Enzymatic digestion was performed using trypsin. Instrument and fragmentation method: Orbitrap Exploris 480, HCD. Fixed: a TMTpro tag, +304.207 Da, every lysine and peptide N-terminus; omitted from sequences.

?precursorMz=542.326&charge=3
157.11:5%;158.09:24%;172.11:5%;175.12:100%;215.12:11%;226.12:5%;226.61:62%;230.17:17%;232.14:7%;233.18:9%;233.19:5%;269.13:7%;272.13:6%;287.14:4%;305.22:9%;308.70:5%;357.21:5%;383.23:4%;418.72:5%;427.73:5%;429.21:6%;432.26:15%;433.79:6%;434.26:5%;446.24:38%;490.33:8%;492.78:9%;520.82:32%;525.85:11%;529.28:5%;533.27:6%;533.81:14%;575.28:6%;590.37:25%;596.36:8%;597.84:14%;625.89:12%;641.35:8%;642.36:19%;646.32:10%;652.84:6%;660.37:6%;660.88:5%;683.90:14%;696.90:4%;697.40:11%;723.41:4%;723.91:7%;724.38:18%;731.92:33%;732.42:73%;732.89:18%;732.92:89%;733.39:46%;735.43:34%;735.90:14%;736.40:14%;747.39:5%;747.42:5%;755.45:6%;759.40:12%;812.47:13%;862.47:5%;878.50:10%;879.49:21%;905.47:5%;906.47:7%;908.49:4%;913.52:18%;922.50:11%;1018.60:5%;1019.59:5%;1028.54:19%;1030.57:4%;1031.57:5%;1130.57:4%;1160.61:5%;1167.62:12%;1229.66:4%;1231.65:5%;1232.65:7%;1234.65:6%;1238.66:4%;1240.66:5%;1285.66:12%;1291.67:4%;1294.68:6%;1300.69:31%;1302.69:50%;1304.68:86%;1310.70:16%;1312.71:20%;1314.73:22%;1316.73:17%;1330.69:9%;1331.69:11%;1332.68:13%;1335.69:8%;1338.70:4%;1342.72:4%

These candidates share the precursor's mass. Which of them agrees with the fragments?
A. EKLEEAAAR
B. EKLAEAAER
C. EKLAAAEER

It's B: EKLAEAAER.

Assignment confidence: 99%
Fragment assignments:
ion	m/z
y1-H2O	157.11
y1-NH3	158.09
y1	175.12
y2-NH3	287.14
cleaved tag	305.22
y4-NH3	429.21
b2++	433.79
b1	434.26
y4	446.24
b3++	490.33
b4++	525.85
y5	575.28
b5++	590.37
y8++	596.36
b6++	625.89
y6	646.32
y7	759.40